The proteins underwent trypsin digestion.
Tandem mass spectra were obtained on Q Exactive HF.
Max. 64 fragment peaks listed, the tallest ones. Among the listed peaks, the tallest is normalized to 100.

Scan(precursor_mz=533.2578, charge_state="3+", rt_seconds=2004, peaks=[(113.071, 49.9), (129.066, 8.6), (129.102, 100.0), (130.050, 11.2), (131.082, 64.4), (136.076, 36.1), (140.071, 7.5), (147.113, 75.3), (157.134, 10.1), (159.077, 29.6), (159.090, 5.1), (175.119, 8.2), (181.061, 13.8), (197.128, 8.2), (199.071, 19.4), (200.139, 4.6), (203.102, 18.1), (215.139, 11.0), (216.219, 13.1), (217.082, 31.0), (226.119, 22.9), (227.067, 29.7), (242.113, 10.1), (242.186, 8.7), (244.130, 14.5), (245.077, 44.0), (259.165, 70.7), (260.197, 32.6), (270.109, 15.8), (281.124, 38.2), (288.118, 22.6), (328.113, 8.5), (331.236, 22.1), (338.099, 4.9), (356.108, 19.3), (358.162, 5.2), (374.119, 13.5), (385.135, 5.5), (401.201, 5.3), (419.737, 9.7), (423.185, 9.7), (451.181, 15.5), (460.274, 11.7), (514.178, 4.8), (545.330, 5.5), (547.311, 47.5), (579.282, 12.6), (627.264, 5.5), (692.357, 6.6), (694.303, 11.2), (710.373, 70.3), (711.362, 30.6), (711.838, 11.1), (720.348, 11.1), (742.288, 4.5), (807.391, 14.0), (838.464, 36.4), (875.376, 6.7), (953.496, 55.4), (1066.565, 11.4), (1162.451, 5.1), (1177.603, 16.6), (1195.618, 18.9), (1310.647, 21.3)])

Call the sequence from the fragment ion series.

The 3+ precursor at m/z 533.2578 corresponds to a neutral mass of 1596.752 Da.

y series, reading in from the C-terminus, initial value water plus a proton (19.018):
y1 147.113: +128.095 = K
y2 260.197: +113.084 = L/I
y3 331.236: +71.039 = A
y4 460.274: +129.038 = E
y5 547.311: +87.037 = S
y6 710.373: +163.062 = Y
y7 838.464: +128.091 = K
y8 953.496: +115.032 = D
y9 1066.565: +113.069 = L/I
y10 1195.618: +129.053 = E
y11 1310.647: +115.029 = D
End of the y ladder to MH+: 287.11 = possibly T + W (order not shown)

From a start of one proton (1.007), the b ions read from the N-terminal end:
b2 159.077: +158.070 = possibly A + S, or G + T (order not shown)
b3 288.118: +129.041 = E

Reading, N- to C-terminus: [158.070 Da]EDELDKYSEALK (unresolved stretches are given as masses). Each L may be isoleucine.

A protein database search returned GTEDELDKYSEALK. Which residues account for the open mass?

- GT: calculated 158.069, observed 158.070
Its calculated mass is 1596.752 Da, and the precursor gives 1596.752.

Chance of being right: 99%
Assigned peaks:
129.102  y1-H2O
131.082  a2
136.076  Imm-Y
147.113  y1
159.077  b2
199.071  internal SE-H2O
217.082  internal SE
227.067  internal ED-H2O
242.186  y2-H2O
244.130  internal DK
245.077  internal ED
260.197  y2
270.109  b3-H2O
288.118  b3
331.236  y3
356.108  internal EDE-H2O
358.162  internal DEL
374.119  internal EDE
385.135  b4-H2O
401.201  internal SEAL
419.737  y7(2+)
451.181  internal YSEA
460.274  y4
514.178  b5-H2O
547.311  y5
627.264  b6-H2O
692.357  y6-H2O
710.373  y6
711.838  y12-NH3(2+)
720.348  y12(2+)
742.288  b7-H2O
838.464  y7
953.496  y8
1066.565  y9
1177.603  y10-H2O
1195.618  y10
1310.647  y11